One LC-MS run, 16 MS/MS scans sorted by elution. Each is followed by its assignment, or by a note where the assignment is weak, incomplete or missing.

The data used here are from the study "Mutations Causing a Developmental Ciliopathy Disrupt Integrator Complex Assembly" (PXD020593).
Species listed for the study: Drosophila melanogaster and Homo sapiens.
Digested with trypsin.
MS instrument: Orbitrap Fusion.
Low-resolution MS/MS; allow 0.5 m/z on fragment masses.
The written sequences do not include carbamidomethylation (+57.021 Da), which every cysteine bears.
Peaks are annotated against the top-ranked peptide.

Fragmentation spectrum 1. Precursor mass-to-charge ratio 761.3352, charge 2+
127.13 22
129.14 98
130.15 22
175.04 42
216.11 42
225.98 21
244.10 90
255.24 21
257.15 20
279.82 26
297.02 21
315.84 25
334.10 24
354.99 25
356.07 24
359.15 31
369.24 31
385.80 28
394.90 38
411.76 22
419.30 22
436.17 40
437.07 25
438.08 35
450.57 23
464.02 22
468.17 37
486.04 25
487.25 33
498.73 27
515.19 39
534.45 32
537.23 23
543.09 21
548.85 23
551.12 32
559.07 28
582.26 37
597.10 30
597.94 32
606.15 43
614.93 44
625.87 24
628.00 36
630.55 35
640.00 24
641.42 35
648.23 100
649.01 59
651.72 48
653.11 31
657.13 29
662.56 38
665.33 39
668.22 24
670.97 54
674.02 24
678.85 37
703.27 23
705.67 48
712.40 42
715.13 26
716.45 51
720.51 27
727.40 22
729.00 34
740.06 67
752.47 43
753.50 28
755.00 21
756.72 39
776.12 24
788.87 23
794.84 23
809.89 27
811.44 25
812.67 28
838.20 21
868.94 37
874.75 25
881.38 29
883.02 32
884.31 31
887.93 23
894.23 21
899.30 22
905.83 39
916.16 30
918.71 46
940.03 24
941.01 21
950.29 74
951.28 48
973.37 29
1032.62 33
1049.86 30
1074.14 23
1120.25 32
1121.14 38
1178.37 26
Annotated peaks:
175.04  y1
436.17  y3
551.12  y4
648.23  y5
950.29  y8
640.00  y12²⁺
244.10  b2
225.98  b2-H2O
216.11  a2
752.47  p-H2O²⁺
951.28  y8+i
Rank 1: NETGGLSSQPDTCR
Reliability: medium, 75%
Measured neutral mass: 1520.656 Da

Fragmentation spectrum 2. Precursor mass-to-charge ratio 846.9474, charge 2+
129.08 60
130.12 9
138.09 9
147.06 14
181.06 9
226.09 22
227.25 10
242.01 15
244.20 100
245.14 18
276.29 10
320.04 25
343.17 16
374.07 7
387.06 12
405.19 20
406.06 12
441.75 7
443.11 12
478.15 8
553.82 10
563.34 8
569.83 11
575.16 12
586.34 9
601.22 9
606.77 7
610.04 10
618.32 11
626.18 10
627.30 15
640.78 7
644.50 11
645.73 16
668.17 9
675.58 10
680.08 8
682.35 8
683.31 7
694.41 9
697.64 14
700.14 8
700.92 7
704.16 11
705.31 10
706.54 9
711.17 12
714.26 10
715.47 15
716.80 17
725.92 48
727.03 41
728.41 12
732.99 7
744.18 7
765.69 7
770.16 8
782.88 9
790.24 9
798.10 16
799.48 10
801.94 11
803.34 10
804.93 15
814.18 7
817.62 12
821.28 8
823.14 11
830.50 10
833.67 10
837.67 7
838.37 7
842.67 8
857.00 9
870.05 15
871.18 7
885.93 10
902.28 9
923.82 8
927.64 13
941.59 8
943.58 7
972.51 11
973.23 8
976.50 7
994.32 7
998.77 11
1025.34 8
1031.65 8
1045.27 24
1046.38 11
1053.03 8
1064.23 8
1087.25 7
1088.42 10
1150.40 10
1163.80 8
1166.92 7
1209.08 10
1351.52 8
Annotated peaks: no assignments
Rank 1: unknown
Measured neutral mass: 1691.880 Da

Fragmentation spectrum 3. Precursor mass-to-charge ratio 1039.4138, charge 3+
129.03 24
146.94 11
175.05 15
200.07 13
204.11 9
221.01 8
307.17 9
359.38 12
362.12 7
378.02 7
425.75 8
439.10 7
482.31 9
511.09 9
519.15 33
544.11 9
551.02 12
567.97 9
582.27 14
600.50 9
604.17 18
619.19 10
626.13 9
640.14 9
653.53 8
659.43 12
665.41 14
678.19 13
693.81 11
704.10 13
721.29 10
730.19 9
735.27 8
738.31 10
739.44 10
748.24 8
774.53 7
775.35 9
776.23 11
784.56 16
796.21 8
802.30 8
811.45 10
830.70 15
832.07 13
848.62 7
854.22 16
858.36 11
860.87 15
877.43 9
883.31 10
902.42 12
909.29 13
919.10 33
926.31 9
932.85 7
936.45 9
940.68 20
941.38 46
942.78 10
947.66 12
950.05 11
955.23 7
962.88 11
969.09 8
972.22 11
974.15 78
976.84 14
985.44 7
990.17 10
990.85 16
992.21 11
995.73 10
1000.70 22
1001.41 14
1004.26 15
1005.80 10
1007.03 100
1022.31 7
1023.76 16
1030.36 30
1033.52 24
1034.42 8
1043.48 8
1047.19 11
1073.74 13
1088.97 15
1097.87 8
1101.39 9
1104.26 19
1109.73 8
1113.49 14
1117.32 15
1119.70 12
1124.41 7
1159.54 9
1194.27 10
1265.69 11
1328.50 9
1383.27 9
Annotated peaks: no assignments
Rank 1: unidentified
Measured neutral mass: 3115.220 Da

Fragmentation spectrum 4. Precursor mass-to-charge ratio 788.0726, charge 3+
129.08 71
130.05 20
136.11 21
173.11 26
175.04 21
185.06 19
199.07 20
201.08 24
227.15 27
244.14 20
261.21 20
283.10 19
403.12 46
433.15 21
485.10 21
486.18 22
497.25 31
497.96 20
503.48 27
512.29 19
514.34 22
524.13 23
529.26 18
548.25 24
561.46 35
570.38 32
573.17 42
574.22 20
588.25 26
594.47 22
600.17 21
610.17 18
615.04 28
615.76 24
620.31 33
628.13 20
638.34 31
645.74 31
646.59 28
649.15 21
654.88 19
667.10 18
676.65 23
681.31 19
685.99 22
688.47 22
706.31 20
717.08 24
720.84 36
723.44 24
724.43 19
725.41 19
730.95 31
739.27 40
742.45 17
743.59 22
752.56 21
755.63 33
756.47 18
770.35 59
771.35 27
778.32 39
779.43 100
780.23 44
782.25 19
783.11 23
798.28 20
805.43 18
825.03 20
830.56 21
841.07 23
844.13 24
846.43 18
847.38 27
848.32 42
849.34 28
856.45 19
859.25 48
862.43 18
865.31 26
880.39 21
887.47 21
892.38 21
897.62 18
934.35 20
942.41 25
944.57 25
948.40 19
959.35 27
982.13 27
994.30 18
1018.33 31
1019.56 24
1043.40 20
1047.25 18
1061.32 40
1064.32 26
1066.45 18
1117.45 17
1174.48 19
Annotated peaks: no assignments
Rank 1: no reliable match
Measured neutral mass: 2361.196 Da

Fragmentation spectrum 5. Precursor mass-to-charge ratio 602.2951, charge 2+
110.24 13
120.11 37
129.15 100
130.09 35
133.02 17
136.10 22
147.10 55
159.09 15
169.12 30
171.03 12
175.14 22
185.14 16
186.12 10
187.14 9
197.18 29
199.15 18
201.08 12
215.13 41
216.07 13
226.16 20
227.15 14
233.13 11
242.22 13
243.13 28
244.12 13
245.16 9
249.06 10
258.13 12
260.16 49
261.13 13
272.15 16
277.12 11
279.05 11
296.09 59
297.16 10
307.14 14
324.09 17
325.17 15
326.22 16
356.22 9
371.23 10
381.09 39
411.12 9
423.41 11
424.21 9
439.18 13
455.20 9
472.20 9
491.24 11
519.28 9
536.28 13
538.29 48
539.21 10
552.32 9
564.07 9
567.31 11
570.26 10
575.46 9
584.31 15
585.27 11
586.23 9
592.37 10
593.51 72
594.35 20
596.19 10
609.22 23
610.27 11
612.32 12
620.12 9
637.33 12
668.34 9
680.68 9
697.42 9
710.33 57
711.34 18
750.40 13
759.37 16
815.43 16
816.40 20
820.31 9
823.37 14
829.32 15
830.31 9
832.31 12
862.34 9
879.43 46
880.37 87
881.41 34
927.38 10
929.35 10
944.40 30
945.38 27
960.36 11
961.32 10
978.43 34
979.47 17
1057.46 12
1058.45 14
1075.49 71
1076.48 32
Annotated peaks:
175.14  y1
538.29  y4
609.22  y5
710.33  y6
823.37  y7
880.37  y8
324.09  b2
381.09  b3
133.02  a1
296.09  a2
593.51  p-H2O²⁺
136.10  immonium Y
539.21  y4+i
610.27  y5+i
711.34  y6+i
881.41  y8+i
Rank 1: CYGLTASYIR
Reliability: fairly high, 90%
Modified residues: only the fixed ones | Precursor error: +0.2 ppm | Backbone bonds with an ion: 6 of 9 | Measured neutral mass: 1202.576 Da

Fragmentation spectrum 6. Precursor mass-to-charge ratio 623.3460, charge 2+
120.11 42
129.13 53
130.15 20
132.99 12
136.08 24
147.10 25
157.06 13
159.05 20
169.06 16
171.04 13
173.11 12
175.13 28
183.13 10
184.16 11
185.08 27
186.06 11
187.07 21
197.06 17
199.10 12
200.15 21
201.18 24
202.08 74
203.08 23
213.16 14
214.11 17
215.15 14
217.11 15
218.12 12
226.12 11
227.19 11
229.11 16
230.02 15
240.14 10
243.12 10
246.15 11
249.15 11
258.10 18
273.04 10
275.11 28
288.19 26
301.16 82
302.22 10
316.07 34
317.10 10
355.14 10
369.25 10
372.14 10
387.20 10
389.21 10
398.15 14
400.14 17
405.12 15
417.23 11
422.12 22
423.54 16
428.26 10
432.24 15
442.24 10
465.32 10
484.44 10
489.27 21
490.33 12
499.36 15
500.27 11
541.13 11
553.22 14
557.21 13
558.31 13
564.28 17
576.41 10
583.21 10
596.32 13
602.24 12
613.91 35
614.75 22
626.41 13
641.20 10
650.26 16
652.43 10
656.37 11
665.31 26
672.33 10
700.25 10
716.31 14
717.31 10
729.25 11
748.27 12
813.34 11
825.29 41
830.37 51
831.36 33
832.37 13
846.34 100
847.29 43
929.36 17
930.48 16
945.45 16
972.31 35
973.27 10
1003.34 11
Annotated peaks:
147.10  y1
650.26  y5
846.34  y7
945.45  y8
202.08  b2
301.16  b3
400.14  b4
596.32  b6
129.13  y1-H2O
184.16  b2-H2O
185.08  b2-NH3
613.91  p-H2O²⁺
120.11  immonium F
847.29  y7+i
Rank 1: SNVVPVVEQFK
Reliability: medium, 75%
Not ruled out: SDLVNNLGTIAK selected as M+1 (very low, 5%)
Measured neutral mass: 1244.677 Da

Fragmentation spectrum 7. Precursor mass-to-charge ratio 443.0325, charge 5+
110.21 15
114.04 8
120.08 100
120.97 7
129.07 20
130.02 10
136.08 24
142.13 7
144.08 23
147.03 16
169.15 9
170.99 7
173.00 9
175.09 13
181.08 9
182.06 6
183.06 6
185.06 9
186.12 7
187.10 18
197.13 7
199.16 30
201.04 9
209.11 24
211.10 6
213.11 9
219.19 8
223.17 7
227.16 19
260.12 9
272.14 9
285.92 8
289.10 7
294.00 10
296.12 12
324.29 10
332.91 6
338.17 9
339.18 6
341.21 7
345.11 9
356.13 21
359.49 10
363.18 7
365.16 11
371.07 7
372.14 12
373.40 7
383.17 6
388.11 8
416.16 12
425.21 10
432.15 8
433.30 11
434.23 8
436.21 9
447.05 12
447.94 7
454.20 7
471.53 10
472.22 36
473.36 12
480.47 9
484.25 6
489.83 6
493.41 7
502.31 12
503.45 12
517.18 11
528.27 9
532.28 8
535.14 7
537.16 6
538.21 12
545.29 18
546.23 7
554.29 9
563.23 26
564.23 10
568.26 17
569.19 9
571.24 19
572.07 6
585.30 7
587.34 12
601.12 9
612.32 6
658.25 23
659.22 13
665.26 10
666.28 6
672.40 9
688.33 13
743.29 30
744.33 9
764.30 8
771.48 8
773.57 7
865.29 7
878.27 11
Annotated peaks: no assignments
Rank 1: unidentified
Measured neutral mass: 2210.126 Da

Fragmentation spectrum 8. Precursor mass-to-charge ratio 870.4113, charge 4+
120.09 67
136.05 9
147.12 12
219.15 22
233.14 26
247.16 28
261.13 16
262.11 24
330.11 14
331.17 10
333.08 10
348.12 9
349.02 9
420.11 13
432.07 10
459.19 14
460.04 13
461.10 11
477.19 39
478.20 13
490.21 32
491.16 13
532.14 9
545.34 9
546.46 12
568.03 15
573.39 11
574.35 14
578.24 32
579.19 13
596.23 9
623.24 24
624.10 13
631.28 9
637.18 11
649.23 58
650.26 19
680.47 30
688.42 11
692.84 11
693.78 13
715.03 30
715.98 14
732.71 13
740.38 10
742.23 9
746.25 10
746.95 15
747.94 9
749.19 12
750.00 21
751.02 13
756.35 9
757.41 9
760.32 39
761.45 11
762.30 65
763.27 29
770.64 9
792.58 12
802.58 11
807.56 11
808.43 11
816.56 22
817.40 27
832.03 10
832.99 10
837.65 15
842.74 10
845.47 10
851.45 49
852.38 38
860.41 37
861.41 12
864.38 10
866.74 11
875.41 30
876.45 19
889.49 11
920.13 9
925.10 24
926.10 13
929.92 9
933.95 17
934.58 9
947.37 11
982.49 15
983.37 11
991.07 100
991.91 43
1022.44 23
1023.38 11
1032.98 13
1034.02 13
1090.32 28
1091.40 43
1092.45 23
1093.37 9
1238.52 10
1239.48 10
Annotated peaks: no assignments
Rank 1: no confident match
Measured neutral mass: 3477.616 Da

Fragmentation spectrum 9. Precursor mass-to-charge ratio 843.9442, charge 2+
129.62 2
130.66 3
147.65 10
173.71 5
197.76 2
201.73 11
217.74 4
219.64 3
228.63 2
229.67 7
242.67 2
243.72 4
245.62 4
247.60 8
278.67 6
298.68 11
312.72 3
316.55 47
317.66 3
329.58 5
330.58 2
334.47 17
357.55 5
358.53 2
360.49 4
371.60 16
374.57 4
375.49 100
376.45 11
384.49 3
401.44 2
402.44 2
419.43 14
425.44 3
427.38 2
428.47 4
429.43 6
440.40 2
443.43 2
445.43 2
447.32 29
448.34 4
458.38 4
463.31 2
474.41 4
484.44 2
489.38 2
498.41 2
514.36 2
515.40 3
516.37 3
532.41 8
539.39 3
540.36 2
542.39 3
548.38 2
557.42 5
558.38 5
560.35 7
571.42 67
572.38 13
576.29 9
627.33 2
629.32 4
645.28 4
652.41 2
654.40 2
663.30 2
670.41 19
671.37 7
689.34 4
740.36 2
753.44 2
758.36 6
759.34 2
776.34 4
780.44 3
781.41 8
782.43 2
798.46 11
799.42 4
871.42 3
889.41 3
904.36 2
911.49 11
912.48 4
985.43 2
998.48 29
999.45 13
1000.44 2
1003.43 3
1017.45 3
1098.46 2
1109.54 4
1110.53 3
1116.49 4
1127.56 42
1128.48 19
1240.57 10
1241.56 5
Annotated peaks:
375.49  y3
474.41  y4
571.42  y5
670.41  y6
798.46  y7
911.49  y8
998.48  y9
1127.56  y10
1240.57  y11
316.55  b3
447.32  b4
560.35  b5
689.34  b6
776.34  b7
889.41  b8
1017.45  b9
1116.49  b10
781.41  y7-NH3
1109.54  y10-H2O
542.39  b5-H2O
758.36  b7-H2O
871.42  b8-H2O
532.41  a5
376.45  y3+i
448.34  b4+i
572.38  y5+i
759.34  b7-H2O+i
782.43  y7-NH3+i
799.42  y7+i
912.48  y8+i
1128.48  y10+i
1241.56  y11+i
Rank 1: ISDMIESLQVPVPMK
Reliability: high, 99%
Modified residues: none | Precursor error: +0.4 ppm | Backbone bonds with an ion: 10 of 14 | Protein: Integrator complex subunit 7 (defl, Q9VT41) | Measured neutral mass: 1685.874 Da

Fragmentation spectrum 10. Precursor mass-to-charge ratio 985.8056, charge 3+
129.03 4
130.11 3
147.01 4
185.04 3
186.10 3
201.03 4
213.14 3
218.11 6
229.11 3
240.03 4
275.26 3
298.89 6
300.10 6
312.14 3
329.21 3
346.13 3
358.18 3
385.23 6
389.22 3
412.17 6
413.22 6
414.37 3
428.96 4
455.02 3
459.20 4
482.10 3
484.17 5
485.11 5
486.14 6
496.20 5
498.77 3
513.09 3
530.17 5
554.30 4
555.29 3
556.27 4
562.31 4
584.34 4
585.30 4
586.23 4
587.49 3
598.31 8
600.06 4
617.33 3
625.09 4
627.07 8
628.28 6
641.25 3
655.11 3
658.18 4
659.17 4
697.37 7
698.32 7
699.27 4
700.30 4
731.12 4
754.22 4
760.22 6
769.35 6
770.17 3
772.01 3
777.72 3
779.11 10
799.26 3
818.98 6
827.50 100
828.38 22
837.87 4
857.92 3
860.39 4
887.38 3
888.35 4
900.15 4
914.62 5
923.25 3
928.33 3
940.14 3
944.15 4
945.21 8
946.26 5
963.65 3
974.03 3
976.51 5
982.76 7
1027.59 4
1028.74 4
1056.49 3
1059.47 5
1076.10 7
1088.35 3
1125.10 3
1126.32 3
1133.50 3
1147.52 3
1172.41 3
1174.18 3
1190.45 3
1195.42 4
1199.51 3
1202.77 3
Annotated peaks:
147.01  y1
218.11  y2
346.13  y3
459.20  y4
1027.59  y9
1199.51  y11
779.11  y14²⁺
827.50  y15²⁺
760.22  b6
888.35  b7
Rank 1: DMEQQQQMGLIPPMEGDLQQQALQAK
Reliability: high, 98%
Modified residues: none | Precursor error: +0.5 ppm | Backbone bonds with an ion: 10 of 25 | Protein: Zinc finger protein piragua (prg, Q9VLK8) | Measured neutral mass: 2954.395 Da

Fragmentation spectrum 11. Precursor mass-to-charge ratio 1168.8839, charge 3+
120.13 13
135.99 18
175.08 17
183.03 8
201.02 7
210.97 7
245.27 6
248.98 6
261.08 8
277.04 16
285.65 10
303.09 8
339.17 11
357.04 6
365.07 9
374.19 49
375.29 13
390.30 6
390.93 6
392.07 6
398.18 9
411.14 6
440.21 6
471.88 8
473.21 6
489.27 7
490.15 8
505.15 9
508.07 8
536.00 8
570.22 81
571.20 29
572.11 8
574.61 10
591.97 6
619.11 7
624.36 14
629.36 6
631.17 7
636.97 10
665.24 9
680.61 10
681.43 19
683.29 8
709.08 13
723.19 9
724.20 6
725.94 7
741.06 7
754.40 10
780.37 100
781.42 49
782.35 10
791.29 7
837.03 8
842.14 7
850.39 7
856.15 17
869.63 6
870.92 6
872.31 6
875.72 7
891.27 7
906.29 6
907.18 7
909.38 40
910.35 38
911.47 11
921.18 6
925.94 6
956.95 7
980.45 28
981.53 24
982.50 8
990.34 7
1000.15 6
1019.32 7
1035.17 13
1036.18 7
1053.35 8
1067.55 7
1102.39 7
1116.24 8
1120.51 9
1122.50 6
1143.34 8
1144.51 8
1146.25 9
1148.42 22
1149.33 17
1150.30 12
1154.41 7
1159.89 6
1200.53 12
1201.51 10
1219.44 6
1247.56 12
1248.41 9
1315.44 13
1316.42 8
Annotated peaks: no assignments
Rank 1: unknown
Measured neutral mass: 3503.630 Da

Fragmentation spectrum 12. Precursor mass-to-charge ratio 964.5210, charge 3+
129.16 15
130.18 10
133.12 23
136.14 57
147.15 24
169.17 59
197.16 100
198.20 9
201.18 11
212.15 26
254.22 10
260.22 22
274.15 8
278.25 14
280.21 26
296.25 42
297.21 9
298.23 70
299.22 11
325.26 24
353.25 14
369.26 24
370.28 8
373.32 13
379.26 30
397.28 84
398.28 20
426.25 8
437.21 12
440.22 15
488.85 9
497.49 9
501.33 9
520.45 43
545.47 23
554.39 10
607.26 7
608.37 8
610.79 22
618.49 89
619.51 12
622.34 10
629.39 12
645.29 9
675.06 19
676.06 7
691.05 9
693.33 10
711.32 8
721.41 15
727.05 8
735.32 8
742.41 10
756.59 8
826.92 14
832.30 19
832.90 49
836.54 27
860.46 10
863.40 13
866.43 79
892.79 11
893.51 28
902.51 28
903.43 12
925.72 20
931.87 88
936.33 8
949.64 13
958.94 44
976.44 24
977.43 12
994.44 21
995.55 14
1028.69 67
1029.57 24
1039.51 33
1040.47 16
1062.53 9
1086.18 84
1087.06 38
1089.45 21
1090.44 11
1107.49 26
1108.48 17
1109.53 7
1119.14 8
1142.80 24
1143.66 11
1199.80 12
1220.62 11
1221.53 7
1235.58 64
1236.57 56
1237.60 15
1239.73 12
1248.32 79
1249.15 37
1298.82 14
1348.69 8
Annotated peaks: no assignments
Rank 1: none found
Measured neutral mass: 2890.541 Da

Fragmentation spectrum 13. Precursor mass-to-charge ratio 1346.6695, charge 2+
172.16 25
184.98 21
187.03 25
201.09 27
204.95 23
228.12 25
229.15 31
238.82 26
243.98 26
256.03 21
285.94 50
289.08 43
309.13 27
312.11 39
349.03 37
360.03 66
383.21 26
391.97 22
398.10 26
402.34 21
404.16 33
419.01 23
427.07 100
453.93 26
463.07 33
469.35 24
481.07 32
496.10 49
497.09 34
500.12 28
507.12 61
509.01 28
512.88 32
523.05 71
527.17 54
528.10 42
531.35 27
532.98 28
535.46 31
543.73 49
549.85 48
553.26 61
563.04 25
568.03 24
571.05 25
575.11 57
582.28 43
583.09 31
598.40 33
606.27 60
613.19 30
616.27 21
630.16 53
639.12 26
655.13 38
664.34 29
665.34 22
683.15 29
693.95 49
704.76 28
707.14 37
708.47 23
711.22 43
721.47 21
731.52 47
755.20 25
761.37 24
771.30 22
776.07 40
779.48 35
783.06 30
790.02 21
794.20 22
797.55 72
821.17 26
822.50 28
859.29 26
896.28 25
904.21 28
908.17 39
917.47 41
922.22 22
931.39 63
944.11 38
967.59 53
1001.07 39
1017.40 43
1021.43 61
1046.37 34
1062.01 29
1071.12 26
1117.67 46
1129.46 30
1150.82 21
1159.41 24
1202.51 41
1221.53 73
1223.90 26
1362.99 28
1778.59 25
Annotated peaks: no assignments
Rank 1: not identified
Measured neutral mass: 2691.324 Da

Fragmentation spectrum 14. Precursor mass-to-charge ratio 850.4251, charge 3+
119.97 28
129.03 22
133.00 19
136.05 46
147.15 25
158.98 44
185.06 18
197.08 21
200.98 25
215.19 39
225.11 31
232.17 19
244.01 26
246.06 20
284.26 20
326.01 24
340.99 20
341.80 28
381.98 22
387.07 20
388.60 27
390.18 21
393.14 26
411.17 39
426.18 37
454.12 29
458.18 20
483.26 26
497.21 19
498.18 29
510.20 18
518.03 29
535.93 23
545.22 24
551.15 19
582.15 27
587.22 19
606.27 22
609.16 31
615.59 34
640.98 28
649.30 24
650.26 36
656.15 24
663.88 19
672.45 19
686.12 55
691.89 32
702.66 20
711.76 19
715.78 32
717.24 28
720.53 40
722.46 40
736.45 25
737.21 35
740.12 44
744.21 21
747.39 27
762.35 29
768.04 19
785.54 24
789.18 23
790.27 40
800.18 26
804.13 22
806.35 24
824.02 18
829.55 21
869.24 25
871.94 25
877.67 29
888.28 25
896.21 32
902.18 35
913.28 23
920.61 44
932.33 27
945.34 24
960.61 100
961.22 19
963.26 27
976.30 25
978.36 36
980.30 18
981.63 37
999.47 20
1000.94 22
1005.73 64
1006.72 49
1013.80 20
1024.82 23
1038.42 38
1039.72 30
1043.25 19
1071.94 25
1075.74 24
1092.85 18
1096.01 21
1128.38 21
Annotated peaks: no assignments
Rank 1: no confident match
Measured neutral mass: 2548.253 Da

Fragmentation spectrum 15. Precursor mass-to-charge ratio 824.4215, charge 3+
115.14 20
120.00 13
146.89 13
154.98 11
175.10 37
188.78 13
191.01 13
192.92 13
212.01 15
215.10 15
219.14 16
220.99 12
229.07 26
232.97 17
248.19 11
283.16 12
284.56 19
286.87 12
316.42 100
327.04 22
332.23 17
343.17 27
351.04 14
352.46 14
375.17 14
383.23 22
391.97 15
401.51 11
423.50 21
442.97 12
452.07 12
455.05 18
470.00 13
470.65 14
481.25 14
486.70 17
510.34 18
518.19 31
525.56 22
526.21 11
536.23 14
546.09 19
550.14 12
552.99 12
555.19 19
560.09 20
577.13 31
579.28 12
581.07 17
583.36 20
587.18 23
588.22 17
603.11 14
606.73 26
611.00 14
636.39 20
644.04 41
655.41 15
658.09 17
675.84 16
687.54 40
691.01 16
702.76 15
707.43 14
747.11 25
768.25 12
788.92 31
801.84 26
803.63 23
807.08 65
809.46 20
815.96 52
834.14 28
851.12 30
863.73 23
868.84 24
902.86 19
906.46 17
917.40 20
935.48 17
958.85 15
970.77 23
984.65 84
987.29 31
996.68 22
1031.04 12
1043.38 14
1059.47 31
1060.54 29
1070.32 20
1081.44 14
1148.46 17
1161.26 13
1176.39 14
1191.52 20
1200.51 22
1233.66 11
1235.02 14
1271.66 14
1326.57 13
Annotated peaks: no assignments
Rank 1: unassigned
Measured neutral mass: 2470.243 Da

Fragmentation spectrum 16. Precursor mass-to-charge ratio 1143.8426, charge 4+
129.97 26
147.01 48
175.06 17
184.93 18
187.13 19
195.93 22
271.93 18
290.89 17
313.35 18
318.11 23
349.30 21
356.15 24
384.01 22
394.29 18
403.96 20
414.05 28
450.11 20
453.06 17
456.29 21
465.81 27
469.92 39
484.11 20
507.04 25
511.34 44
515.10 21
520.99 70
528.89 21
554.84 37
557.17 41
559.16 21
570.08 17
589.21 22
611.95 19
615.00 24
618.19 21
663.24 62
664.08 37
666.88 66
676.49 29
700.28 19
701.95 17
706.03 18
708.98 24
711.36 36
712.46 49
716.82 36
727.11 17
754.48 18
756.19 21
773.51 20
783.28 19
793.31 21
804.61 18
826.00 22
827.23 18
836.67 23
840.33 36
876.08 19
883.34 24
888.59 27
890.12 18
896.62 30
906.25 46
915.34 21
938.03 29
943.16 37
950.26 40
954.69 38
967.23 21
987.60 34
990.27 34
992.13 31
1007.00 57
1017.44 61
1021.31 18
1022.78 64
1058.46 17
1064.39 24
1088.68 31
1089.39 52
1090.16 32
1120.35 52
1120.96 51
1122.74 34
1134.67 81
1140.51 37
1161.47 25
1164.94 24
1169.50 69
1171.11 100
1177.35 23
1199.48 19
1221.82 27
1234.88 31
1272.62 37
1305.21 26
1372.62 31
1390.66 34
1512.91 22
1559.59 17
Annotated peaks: no assignments
Rank 1: not identified
Measured neutral mass: 4571.341 Da